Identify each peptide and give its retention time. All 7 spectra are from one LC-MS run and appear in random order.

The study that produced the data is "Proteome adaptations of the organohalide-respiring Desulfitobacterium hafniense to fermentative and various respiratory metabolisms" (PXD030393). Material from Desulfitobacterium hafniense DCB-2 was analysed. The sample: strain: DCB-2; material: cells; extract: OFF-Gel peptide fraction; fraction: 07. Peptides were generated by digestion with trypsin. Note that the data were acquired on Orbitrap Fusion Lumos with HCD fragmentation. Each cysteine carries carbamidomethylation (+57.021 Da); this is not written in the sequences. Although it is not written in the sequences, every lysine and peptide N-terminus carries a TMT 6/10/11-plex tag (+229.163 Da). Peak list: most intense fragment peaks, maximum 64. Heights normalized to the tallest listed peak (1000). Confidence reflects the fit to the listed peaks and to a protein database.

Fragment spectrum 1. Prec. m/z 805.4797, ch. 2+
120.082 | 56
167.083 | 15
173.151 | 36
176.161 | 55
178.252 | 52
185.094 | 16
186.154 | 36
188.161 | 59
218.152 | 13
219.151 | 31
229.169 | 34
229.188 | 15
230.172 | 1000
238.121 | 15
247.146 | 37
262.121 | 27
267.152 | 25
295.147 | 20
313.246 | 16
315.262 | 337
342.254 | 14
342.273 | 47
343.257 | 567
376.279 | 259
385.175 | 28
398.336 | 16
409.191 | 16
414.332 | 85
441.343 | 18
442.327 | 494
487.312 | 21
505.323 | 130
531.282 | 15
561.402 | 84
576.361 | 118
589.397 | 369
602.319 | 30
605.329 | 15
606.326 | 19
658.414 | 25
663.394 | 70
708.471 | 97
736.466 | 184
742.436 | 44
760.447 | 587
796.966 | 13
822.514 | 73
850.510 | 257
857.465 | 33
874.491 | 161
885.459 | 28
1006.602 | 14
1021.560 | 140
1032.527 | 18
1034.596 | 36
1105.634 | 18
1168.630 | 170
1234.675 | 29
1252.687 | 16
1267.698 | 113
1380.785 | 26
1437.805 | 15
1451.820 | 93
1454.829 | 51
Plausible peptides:
* IVFFNPSAEK	confident
Labelled peaks:
120.082 | 56 immonium F
167.083 | 15 int PS-18
173.151 | 36 ?
176.161 | 55 ?
178.252 | 52 ?
185.094 | 16 int PS
186.154 | 36 ?
188.161 | 59 ?
218.152 | 13 ?
219.151 | 31 int VF-28
229.169 | 34 ?
229.188 | 15 ?
230.172 | 1000 cleaved tag
238.121 | 15 ?
247.146 | 37 int VF
262.121 | 27 int FN
267.152 | 25 int FF-28
295.147 | 20 int FF
313.246 | 16 ?
315.262 | 337 a1
342.254 | 14 ?
342.273 | 47 ?
343.257 | 567 b1
376.279 | 259 y1
385.175 | 28 int PSAE
398.336 | 16 ?
409.191 | 16 int FFN
414.332 | 85 a2
441.343 | 18 ?
442.327 | 494 b2
487.312 | 21 y2-18
505.323 | 130 y2
531.282 | 15 ?
561.402 | 84 a3
576.361 | 118 y3
589.397 | 369 b3
602.319 | 30 ?
605.329 | 15 ?
606.326 | 19 ?
658.414 | 25 ?
663.394 | 70 y4
708.471 | 97 a4
736.466 | 184 b4
742.436 | 44 y5-18
760.447 | 587 y5
796.966 | 13 prec-17^2
822.514 | 73 a5
850.510 | 257 b5
857.465 | 33 y6-17
874.491 | 161 y6
885.459 | 28 ?
1006.602 | 14 a7
1021.560 | 140 y7
1032.527 | 18 ?
1034.596 | 36 b7
1105.634 | 18 b8
1168.630 | 170 y8
1234.675 | 29 b9
1252.687 | 16 ?
1267.698 | 113 y9
1380.785 | 26 ?
1437.805 | 15 ?
1451.820 | 93 ?
1454.829 | 51 ?
Elution time: 102.0 minutes

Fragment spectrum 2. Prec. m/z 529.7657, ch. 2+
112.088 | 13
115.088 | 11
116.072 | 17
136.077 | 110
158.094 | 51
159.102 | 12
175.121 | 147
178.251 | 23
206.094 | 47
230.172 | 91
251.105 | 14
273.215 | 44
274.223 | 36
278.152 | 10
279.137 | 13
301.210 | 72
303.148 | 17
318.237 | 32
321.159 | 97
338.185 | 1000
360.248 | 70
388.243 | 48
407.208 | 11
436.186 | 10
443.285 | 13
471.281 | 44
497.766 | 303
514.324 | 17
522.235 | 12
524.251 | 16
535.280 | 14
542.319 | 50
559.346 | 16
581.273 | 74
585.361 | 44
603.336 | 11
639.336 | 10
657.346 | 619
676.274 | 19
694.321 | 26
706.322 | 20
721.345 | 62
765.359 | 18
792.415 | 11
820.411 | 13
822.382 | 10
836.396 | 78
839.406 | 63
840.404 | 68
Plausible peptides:
* ASM[Oxidation]ADYR	confident
Labelled peaks:
112.088 | 13 immonium R-17
115.088 | 11 ?
116.072 | 17 ?
136.077 | 110 immonium Y
158.094 | 51 y1-17
159.102 | 12 ?
175.121 | 147 y1
178.251 | 23 ?
206.094 | 47 ?
230.172 | 91 cleaved tag
251.105 | 14 ?
273.215 | 44 a1
274.223 | 36 ?
278.152 | 10 ?
279.137 | 13 ?
301.210 | 72 b1
303.148 | 17 ?
318.237 | 32 ?
321.159 | 97 y2-17
338.185 | 1000 y2
360.248 | 70 a2
388.243 | 48 b2
407.208 | 11 ?
436.186 | 10 y3-17
443.285 | 13 ?
471.281 | 44 b3-64
497.766 | 303 prec-64^2
514.324 | 17 ?
522.235 | 12 ?
524.251 | 16 y4
535.280 | 14 b3
542.319 | 50 b4-64
559.346 | 16 ?
581.273 | 74 ?
585.361 | 44 ?
603.336 | 11 ?
639.336 | 10 ?
657.346 | 619 b5-64
676.274 | 19 ?
694.321 | 26 y6-64
706.322 | 20 ?
721.345 | 62 b5
765.359 | 18 ?
792.415 | 11 ?
820.411 | 13 b6-64
822.382 | 10 ?
836.396 | 78 ?
839.406 | 63 ?
840.404 | 68 ?
Elution time: 43.2 minutes

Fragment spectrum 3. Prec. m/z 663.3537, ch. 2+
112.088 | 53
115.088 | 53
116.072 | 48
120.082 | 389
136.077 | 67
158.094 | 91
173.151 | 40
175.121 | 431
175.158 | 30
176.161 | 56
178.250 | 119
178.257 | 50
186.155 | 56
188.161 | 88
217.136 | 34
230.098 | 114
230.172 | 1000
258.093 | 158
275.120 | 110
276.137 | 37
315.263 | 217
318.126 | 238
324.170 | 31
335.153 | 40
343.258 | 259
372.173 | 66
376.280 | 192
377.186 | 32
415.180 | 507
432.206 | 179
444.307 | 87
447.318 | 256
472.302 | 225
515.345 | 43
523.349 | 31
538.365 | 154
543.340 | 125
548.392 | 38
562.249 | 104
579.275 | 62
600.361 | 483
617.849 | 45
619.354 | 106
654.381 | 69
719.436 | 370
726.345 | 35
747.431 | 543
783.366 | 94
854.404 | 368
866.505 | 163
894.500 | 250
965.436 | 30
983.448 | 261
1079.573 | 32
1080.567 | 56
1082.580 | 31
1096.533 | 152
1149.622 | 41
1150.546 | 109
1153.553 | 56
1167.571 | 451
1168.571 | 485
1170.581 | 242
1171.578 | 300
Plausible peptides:
* LEAGFFPCR	confident
Labelled peaks:
112.088 | 53 immonium R-17
115.088 | 53 ?
116.072 | 48 ?
120.082 | 389 immonium F
136.077 | 67 ?
158.094 | 91 y1-17
173.151 | 40 ?
175.121 | 431 y1
175.158 | 30 ?
176.161 | 56 ?
178.250 | 119 ?
178.257 | 50 ?
186.155 | 56 ?
188.161 | 88 ?
217.136 | 34 ?
230.098 | 114 int PC-28
230.172 | 1000 cleaved tag
258.093 | 158 int PC
275.120 | 110 ?
276.137 | 37 int AGF
315.263 | 217 a1
318.126 | 238 y2-17
324.170 | 31 ?
335.153 | 40 y2
343.258 | 259 b1
372.173 | 66 ?
376.280 | 192 ?
377.186 | 32 ?
415.180 | 507 y3-17
432.206 | 179 y3
444.307 | 87 a2
447.318 | 256 ?
472.302 | 225 b2
515.345 | 43 a3
523.349 | 31 ?
538.365 | 154 ?
543.340 | 125 b3
548.392 | 38 ?
562.249 | 104 y4-17
579.275 | 62 y4
600.361 | 483 b4
617.849 | 45 ?
619.354 | 106 ?
654.381 | 69 ?
719.436 | 370 a5
726.345 | 35 y5
747.431 | 543 b5
783.366 | 94 y6
854.404 | 368 y7
866.505 | 163 a6
894.500 | 250 b6
965.436 | 30 y8-18
983.448 | 261 y8
1079.573 | 32 ?
1080.567 | 56 ?
1082.580 | 31 ?
1096.533 | 152 ?
1149.622 | 41 ?
1150.546 | 109 ?
1153.553 | 56 ?
1167.571 | 451 ?
1168.571 | 485 ?
1170.581 | 242 ?
1171.578 | 300 ?
Elution time: 91.7 minutes

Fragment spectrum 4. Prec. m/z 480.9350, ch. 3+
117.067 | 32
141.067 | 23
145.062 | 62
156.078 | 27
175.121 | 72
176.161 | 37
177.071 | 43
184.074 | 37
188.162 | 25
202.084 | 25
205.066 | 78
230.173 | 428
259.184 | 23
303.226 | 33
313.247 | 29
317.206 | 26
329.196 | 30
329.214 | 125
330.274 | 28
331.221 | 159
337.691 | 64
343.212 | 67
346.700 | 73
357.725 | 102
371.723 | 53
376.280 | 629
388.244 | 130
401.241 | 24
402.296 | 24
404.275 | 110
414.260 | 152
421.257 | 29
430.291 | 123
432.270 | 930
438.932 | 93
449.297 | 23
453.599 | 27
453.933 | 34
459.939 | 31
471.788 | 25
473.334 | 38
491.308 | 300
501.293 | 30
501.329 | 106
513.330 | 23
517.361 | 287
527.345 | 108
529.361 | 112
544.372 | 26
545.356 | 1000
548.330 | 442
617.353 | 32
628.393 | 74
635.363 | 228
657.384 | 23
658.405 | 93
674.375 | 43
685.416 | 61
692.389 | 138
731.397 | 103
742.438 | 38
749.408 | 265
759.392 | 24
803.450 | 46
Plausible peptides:
* TTIM[Oxidation]GGSGDK	confident
Labelled peaks:
117.067 | 32 int GS-28
141.067 | 23 ?
145.062 | 62 int GS
156.078 | 27 ?
175.121 | 72 ?
176.161 | 37 ?
177.071 | 43 int M[Oxidation]G-28
184.074 | 37 int GGS-18
188.162 | 25 ?
202.084 | 25 int GGS
205.066 | 78 int M[Oxidation]G
230.173 | 428 cleaved tag
259.184 | 23 ?
303.226 | 33 a1
313.247 | 29 ?
317.206 | 26 ?
329.196 | 30 ?
329.214 | 125 ?
330.274 | 28 ?
331.221 | 159 b1
337.691 | 64 y5-18^2
343.212 | 67 ?
346.700 | 73 y5^2
357.725 | 102 ?
371.723 | 53 ?
376.280 | 629 y1
388.244 | 130 ?
401.241 | 24 ?
402.296 | 24 ?
404.275 | 110 a2
414.260 | 152 b2-18
421.257 | 29 ?
430.291 | 123 ?
432.270 | 930 b2
438.932 | 93 ?
449.297 | 23 ?
453.599 | 27 ?
453.933 | 34 ?
459.939 | 31 ?
471.788 | 25 ?
473.334 | 38 ?
491.308 | 300 y2
501.293 | 30 ?
501.329 | 106 ?
513.330 | 23 ?
517.361 | 287 a3
527.345 | 108 b3-18
529.361 | 112 ?
544.372 | 26 ?
545.356 | 1000 b3
548.330 | 442 y3
617.353 | 32 y4-18
628.393 | 74 b4-64
635.363 | 228 y4
657.384 | 23 ?
658.405 | 93 ?
674.375 | 43 b4-18
685.416 | 61 b5-64
692.389 | 138 b4
731.397 | 103 b5-18
742.438 | 38 b6-64
749.408 | 265 b5
759.392 | 24 ?
803.450 | 46 ?
Elution time: 54.8 minutes

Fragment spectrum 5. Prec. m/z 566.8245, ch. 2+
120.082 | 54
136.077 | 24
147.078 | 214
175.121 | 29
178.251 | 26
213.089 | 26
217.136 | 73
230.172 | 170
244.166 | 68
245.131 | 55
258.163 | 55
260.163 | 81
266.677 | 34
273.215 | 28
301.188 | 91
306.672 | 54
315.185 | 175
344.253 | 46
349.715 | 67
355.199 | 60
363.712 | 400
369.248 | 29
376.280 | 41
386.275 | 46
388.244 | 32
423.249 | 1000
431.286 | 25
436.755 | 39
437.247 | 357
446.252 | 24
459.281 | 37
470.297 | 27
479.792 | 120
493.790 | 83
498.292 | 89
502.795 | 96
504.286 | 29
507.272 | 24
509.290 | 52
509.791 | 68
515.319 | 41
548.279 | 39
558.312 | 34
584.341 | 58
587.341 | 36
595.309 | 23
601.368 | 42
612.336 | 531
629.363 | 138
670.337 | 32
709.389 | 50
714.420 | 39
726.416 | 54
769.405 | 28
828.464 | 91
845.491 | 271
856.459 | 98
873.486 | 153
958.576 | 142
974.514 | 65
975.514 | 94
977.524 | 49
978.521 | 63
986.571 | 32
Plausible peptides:
* RENPFLQ	confident
Labelled peaks:
120.082 | 54 immonium F
136.077 | 24 ?
147.078 | 214 y1
175.121 | 29 ?
178.251 | 26 ?
213.089 | 26 ?
217.136 | 73 int PF-28
230.172 | 170 cleaved tag
244.166 | 68 ?
245.131 | 55 int PF
258.163 | 55 ?
260.163 | 81 y2
266.677 | 34 ?
273.215 | 28 ?
301.188 | 91 ?
306.672 | 54 ?
315.185 | 175 ?
344.253 | 46 ?
349.715 | 67 ?
355.199 | 60 b4-17^2
363.712 | 400 b4^2
369.248 | 29 ?
376.280 | 41 ?
386.275 | 46 b1
388.244 | 32 ?
423.249 | 1000 ?
431.286 | 25 ?
436.755 | 39 ?
437.247 | 357 b5^2
446.252 | 24 ?
459.281 | 37 ?
470.297 | 27 ?
479.792 | 120 ?
493.790 | 83 b6^2
498.292 | 89 b2-17
502.795 | 96 ?
504.286 | 29 y4
507.272 | 24 ?
509.290 | 52 ?
509.791 | 68 ?
515.319 | 41 b2
548.279 | 39 ?
558.312 | 34 prec-17^2
584.341 | 58 ?
587.341 | 36 ?
595.309 | 23 ?
601.368 | 42 a3
612.336 | 531 b3-17
629.363 | 138 b3
670.337 | 32 ?
709.389 | 50 b4-17
714.420 | 39 ?
726.416 | 54 b4
769.405 | 28 ?
828.464 | 91 ?
845.491 | 271 a5
856.459 | 98 b5-17
873.486 | 153 b5
958.576 | 142 a6
974.514 | 65 ?
975.514 | 94 ?
977.524 | 49 ?
978.521 | 63 ?
986.571 | 32 b6
Elution time: 69.4 minutes

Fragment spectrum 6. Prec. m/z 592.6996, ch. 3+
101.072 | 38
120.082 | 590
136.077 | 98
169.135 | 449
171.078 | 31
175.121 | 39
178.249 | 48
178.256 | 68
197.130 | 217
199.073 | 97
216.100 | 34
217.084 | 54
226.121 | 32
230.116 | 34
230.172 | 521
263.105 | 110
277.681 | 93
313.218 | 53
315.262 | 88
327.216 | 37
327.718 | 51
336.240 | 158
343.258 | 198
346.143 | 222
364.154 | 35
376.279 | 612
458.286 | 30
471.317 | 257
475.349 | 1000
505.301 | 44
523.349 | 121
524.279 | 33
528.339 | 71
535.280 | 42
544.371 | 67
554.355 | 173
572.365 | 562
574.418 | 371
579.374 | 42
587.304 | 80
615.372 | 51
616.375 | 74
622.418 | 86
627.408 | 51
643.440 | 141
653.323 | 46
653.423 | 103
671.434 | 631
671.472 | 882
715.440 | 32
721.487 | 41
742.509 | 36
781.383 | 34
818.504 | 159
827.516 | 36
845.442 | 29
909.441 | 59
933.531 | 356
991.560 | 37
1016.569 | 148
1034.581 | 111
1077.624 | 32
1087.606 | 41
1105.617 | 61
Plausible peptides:
* IQTVFDTAPVVK	confident
Labelled peaks:
101.072 | 38 immonium Q
120.082 | 590 immonium F
136.077 | 98 ?
169.135 | 449 int PV-28
171.078 | 31 ?
175.121 | 39 ?
178.249 | 48 ?
178.256 | 68 ?
197.130 | 217 int PV
199.073 | 97 int DT-18
216.100 | 34 ?
217.084 | 54 int DT
226.121 | 32 ?
230.116 | 34 int QT
230.172 | 521 cleaved tag
263.105 | 110 int FD
277.681 | 93 ?
313.218 | 53 ?
315.262 | 88 a1
327.216 | 37 ?
327.718 | 51 ?
336.240 | 158 y4^2
343.258 | 198 b1
346.143 | 222 int FDT-18
364.154 | 35 int FDT
376.279 | 612 y1
458.286 | 30 ?
471.317 | 257 b2
475.349 | 1000 y2
505.301 | 44 ?
523.349 | 121 ?
524.279 | 33 ?
528.339 | 71 ?
535.280 | 42 ?
544.371 | 67 a3
554.355 | 173 b3-18
572.365 | 562 b3
574.418 | 371 y3
579.374 | 42 ?
587.304 | 80 ?
615.372 | 51 ?
616.375 | 74 ?
622.418 | 86 ?
627.408 | 51 ?
643.440 | 141 a4
653.323 | 46 ?
653.423 | 103 b4-18
671.434 | 631 b4
671.472 | 882 y4
715.440 | 32 ?
721.487 | 41 ?
742.509 | 36 y5
781.383 | 34 ?
818.504 | 159 b5
827.516 | 36 ?
845.442 | 29 ?
909.441 | 59 ?
933.531 | 356 b6
991.560 | 37 ?
1016.569 | 148 b7-18
1034.581 | 111 b7
1077.624 | 32 a8
1087.606 | 41 b8-18
1105.617 | 61 b8
Elution time: 102.2 minutes

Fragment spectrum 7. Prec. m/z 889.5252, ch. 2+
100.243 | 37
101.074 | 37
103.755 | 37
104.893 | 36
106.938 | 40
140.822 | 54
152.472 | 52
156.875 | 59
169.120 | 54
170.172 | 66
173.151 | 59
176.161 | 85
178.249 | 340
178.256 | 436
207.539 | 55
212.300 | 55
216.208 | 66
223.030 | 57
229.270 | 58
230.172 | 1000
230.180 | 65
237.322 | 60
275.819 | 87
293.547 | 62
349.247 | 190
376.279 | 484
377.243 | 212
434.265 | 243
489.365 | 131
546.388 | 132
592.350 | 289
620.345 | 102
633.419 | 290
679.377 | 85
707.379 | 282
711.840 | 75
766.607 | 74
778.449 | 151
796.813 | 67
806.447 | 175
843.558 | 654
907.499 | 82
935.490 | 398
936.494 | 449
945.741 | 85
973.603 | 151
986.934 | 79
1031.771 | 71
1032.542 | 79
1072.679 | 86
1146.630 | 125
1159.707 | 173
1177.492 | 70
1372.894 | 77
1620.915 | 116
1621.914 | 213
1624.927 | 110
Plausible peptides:
* FGWSVEPLSGLK	confident
Labelled peaks:
100.243 | 37 ?
101.074 | 37 ?
103.755 | 37 ?
104.893 | 36 ?
106.938 | 40 ?
140.822 | 54 ?
152.472 | 52 ?
156.875 | 59 ?
169.120 | 54 ?
170.172 | 66 ?
173.151 | 59 ?
176.161 | 85 ?
178.249 | 340 ?
178.256 | 436 ?
207.539 | 55 ?
212.300 | 55 ?
216.208 | 66 ?
223.030 | 57 ?
229.270 | 58 ?
230.172 | 1000 cleaved tag
230.180 | 65 ?
237.322 | 60 ?
275.819 | 87 ?
293.547 | 62 ?
349.247 | 190 a1
376.279 | 484 y1
377.243 | 212 b1
434.265 | 243 b2
489.365 | 131 y2
546.388 | 132 y3
592.350 | 289 a3
620.345 | 102 b3
633.419 | 290 y4
679.377 | 85 ?
707.379 | 282 b4
711.840 | 75 ?
766.607 | 74 ?
778.449 | 151 a5
796.813 | 67 ?
806.447 | 175 b5
843.558 | 654 y6
907.499 | 82 a6
935.490 | 398 b6
936.494 | 449 b6+i
945.741 | 85 ?
973.603 | 151 ?
986.934 | 79 ?
1031.771 | 71 ?
1032.542 | 79 b7
1072.679 | 86 ?
1146.630 | 125 ?
1159.707 | 173 ?
1177.492 | 70 ?
1372.894 | 77 ?
1620.915 | 116 ?
1621.914 | 213 ?
1624.927 | 110 ?
Elution time: 113.5 minutes